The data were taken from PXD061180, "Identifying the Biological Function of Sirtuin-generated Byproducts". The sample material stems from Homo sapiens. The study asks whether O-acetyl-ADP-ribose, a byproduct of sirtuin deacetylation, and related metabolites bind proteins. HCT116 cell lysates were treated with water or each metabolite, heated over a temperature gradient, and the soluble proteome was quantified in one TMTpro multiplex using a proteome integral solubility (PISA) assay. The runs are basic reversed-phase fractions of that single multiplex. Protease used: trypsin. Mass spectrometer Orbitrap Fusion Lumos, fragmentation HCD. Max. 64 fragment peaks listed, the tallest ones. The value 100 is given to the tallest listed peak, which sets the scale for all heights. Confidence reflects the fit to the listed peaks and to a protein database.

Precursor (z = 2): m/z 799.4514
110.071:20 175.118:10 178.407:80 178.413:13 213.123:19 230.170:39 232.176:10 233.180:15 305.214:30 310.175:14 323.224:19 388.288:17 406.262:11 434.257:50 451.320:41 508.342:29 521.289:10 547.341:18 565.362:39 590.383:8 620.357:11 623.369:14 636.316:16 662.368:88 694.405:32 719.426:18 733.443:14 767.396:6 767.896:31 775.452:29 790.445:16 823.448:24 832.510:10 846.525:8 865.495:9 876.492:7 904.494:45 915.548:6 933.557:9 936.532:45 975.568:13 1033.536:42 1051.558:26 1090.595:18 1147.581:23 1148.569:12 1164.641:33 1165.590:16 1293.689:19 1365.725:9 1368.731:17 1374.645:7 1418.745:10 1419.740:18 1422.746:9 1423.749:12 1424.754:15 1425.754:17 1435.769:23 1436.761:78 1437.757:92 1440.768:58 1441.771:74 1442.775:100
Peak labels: 451.320 y1 | 565.362 y2 | 694.405 y3 | 823.448 y4 | 936.532 y5 | 1051.558 y6 | 1164.641 y7 | 434.257 b1 | 547.341 b2 | 662.368 b3 | 775.452 b4 | 904.494 b5 | 1033.536 b6 | 1147.581 b7 | 406.262 a1 | 790.445 precursor-18^2 | 305.214 tag ion
Best match: (+304.21)-ELDLEENK(+304.21)
Certainty: 0.99
Elemental formula: C57[13C]14H118N12[15N]4O24
Calculated monoisotopic mass: 1596.8856 Da
Precursor mass error: +1.7 ppm
Matched intensity: 35%
Bonds covered: 7 of 7
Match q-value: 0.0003
Protein match: Leucine-rich repeat protein SHOC-2 (SHOC2, Q9UQ13)
Protein positions: 452-459
Taxon: Homo sapiens
Observed mass: 1596.888 Da
Order not shown by the fragments: none